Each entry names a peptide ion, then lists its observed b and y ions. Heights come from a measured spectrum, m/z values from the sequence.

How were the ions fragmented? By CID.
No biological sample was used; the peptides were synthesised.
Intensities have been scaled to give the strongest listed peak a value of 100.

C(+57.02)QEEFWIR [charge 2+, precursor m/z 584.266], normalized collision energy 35
    175.12 [10] [y1]
    288.20 [22] [y2]
    289.10 [32] [b2]
    418.14 [18] [b3]
    440.22 [1] [y6 2+]
    474.28 [41] [y3]
    504.25 [3] [y7 2+]
    547.18 [16] [b4]
    621.35 [45] [y4]
    694.25 [8] [b5]
    750.39 [45] [y5]
    879.44 [100] [y6]
    880.33 [44] [b6]
    993.41 [17] [b7]
    1007.49 [2] [y7]

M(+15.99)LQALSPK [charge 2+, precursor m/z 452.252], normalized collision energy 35
    147.11 [3] [y1]
    244.17 [26] [y2]
    258.16 [1] [y5 2+]
    261.13 [28] [b2]
    322.19 [2] [y6 2+]
    331.20 [84] [y3]
    389.19 [29] [b3]
    444.28 [21] [y4]
    460.22 [9] [b4]
    515.32 [49] [y5]
    573.31 [37] [b5]
    643.38 [100] [y6]
    660.34 [16] [b6]
    756.46 [8] [y7]
    757.39 [4] [b7]

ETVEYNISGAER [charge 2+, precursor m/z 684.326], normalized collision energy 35
    231.10 [1] [b2]
    304.16 [8] [y2]
    316.67 [1] [y6 2+]
    330.17 [2] [b3]
    375.20 [5] [y3]
    432.22 [38] [y4]
    455.22 [1] [y8 2+]
    459.21 [7] [b4]
    519.25 [100] [y5]
    569.28 [15] [y10 2+]
    619.80 [4] [y11 2+]
    622.27 [7] [b5]
    632.34 [30] [y6]
    736.31 [5] [b6]
    746.38 [54] [y7]
    849.40 [10] [b7]
    909.44 [48] [y8]
    936.43 [6] [b8]
    993.45 [1] [b9]
    1038.49 [23] [y9]
    1064.49 [1] [b10]
    1137.55 [6] [y10]
    1193.53 [2] [b11]
    1238.60 [1] [y11]

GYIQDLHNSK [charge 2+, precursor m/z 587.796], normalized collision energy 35
    221.09 [17] [b2]
    234.14 [7] [y2]
    299.67 [1] [y5 2+]
    334.18 [14] [b3]
    348.19 [27] [y3]
    357.18 [7] [y6 2+]
    414.21 [1] [b7 2+]
    421.21 [12] [y7 2+]
    462.23 [3] [b4]
    471.23 [1] [b8 2+]
    477.75 [100] [y8 2+]
    485.25 [34] [y4]
    514.74 [1] [b9 2+]
    559.29 [12] [y9 2+]
    577.26 [6] [b5]
    598.33 [27] [y5]
    690.35 [8] [b6]
    713.36 [75] [y6]
    827.40 [29] [b7]
    841.42 [81] [y7]
    941.45 [14] [b8]
    954.50 [24] [y8]
    1028.48 [9] [b9]
    1117.56 [1] [y9]

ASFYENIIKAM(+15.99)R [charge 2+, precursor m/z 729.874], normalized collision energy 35
    306.14 [6] [b3]
    322.15 [9] [y2]
    374.23 [1] [y6 2+]
    393.19 [46] [y3]
    431.25 [8] [y7 2+]
    469.21 [7] [b4]
    495.77 [11] [y8 2+]
    521.29 [71] [y4]
    577.31 [46] [y9 2+]
    598.25 [10] [b5]
    634.37 [100] [y5]
    642.82 [6] [b11 2+]
    650.84 [88] [y10 2+]
    694.36 [36] [y11 2+]
    712.29 [39] [b6]
    747.45 [26] [y6]
    825.38 [38] [b7]
    861.50 [73] [y7]
    938.46 [30] [b8]
    990.54 [48] [y8]
    1066.56 [7] [b9]
    1137.59 [22] [b10]
    1153.60 [19] [y9]
    1284.63 [10] [b11]
    1300.67 [3] [y10]
    1387.70 [1] [y11]

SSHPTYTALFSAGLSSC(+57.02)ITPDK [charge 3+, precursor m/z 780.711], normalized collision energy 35
    230.62 [1] [y4 2+]
    262.14 [1] [y2]
    312.13 [1] [b3]
    337.15 [1] [b6 2+]
    359.19 [25] [y3]
    367.18 [1] [y6 2+]
    409.18 [1] [b4]
    423.19 [1] [b8 2+]
    454.21 [1] [y8 2+]
    460.24 [23] [y4]
    510.23 [1] [b5]
    539.27 [2] [y10 2+]
    553.27 [2] [b10 2+]
    573.32 [3] [y5]
    596.79 [2] [b11 2+]
    618.30 [1] [y12 2+]
    632.30 [3] [b12 2+]
    660.81 [4] [b13 2+]
    673.29 [4] [b6]
    717.36 [14] [b14 2+]
    733.35 [6] [y6]
    748.38 [7] [y14 2+]
    760.87 [14] [b15 2+]
    774.34 [1] [b7]
    804.39 [5] [b16 2+]
    820.39 [11] [y7]
    834.42 [1] [y16 2+]
    845.38 [1] [b8]
    884.40 [4] [b17 2+]
    907.42 [11] [y8]
    940.95 [46] [b18 2+]
    958.46 [2] [b9]
    966.47 [1] [y18 2+]
    991.47 [100] [b19 2+]
    1020.50 [3] [y9]
    1040.00 [1] [b20 2+]
    1077.52 [8] [y10]
    1083.53 [2] [y20 2+]
    1105.53 [2] [b10]
    1127.05 [1] [y21 2+]
    1148.56 [2] [y11]
    1192.56 [2] [b11]
    1235.59 [1] [y12]
    1263.60 [1] [b12]
    1320.62 [1] [b13]
    1433.71 [1] [b14]
    1566.78 [1] [y15]